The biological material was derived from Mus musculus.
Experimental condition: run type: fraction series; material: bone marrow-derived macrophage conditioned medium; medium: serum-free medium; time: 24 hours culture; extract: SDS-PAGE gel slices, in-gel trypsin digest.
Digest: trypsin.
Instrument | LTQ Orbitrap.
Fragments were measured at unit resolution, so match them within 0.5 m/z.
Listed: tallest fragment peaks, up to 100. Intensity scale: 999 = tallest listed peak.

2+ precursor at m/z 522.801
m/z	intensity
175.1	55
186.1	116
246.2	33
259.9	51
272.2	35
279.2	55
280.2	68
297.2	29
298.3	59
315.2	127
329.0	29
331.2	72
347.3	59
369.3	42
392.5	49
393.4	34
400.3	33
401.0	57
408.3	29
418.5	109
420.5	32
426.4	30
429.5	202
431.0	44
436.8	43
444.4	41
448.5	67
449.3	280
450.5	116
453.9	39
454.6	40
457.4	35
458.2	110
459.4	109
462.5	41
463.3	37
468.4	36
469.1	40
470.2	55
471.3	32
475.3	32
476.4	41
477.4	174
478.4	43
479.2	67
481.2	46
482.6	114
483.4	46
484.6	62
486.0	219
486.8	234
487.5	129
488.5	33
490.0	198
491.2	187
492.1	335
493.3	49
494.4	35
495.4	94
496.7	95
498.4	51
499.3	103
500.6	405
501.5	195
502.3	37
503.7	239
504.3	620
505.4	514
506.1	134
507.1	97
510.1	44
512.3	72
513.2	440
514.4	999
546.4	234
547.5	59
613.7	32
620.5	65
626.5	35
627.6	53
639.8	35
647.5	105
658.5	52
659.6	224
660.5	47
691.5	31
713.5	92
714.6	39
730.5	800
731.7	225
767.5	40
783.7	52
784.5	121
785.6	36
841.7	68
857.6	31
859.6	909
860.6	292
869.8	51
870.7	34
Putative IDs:
1) (cam)-KEAIQATAR - 80%
2) K(cam)EAIQATAR - 10%
Fragment ions (top candidate):
ion	m/z
y2	246.2
y3	347.3
y5	546.4
y6	659.6
y7	730.5
y8	859.6
b2	315.2
b4	499.3
b2-H2O	297.2
b2-NH3	298.3
b3-NH3	369.3
y5+i	547.5
y6+i	660.5
y7+i	731.7
y8+i	860.6